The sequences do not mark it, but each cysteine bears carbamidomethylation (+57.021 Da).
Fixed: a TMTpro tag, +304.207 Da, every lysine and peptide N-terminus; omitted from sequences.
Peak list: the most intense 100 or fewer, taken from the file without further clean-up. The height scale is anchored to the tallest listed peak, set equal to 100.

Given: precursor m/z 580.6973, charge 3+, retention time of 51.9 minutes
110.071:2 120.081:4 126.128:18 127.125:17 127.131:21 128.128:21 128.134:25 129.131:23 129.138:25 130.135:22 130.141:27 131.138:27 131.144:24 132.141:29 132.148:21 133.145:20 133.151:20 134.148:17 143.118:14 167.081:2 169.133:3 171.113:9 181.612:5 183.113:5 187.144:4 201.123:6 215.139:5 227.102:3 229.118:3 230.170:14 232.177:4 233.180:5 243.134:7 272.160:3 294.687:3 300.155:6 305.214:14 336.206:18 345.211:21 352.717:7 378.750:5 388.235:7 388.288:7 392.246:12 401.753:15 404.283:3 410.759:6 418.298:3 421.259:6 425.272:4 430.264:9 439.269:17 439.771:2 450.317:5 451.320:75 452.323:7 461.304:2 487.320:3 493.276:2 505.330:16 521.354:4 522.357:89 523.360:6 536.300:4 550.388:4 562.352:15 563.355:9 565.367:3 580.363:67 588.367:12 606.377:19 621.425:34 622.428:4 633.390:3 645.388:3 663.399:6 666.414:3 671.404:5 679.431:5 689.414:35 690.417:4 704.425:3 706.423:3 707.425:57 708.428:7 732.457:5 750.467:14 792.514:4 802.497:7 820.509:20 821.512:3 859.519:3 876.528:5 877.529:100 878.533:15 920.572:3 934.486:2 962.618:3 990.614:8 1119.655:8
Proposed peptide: SLTTLGLEVAK
Confidence: 99%
Other contenders: -
Modified residues: only the fixed ones
Molecular formula: C66[13C]14H140N14[15N]4O23
Calculated monoisotopic mass: 1739.0690 Da
Observed mass: 1739.070 Da
Order not fixed by the main ion series: none
Peak identities: 126.13 (tag reporter), 127.13 (tag reporter), 127.13 (tag reporter), 128.13 (tag reporter), 128.13 (tag reporter), 129.13 (tag reporter), 129.14 (tag reporter), 130.14 (tag reporter), 130.14 (tag reporter), 131.14 (tag reporter), 131.14 (tag reporter), 132.14 (tag reporter), 132.15 (tag reporter), 133.15 (tag reporter), 133.15 (tag reporter), 134.15 (tag reporter), 143.12 (internal LG-CO), 171.11 (internal LG), 187.14 (internal LT-CO), 201.12 (internal EV-CO), 215.14 (internal LT), 229.12 (internal EV), 243.13 (internal LE), 272.16 (internal TLG), 300.16 (internal GLE), 305.21 (whole tag), 392.25 (b1+), 451.32 (y1+), 452.32 (y1+ isotope), 487.32 (b2-H2O+), 505.33 (b2+), 522.36 (y2+), 523.36 (y2+ isotope), 588.37 (b3-H2O+), 606.38 (b3+), 621.43 (y3+), 622.43 (y3+ isotope), 666.41 (y10-NH3++), 679.43 (a4+), 689.41 (b4-H2O+), 690.42 (b4-H2O+ isotope), 707.43 (b4+), 708.43 (b4+ isotope), 732.46 (y4-H2O+), 750.47 (y4+), 792.51 (a5+), 802.50 (b5-H2O+), 820.51 (b5+), 821.51 (b5+ isotope), 859.52 (b6-H2O+), 877.53 (b6+), 878.53 (b6+ isotope), 920.57 (y6+), 962.62 (a7+), 990.61 (b7+), 1119.66 (b8+)

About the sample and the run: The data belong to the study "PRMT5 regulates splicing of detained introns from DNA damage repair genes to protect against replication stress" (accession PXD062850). The sample analysed here came from Homo sapiens. Conditions of this sample: material: Merkel cell carcinoma cells. Peptides were produced with trypsin as the protease. Spectra were recorded on Orbitrap Eclipse using HCD fragmentation.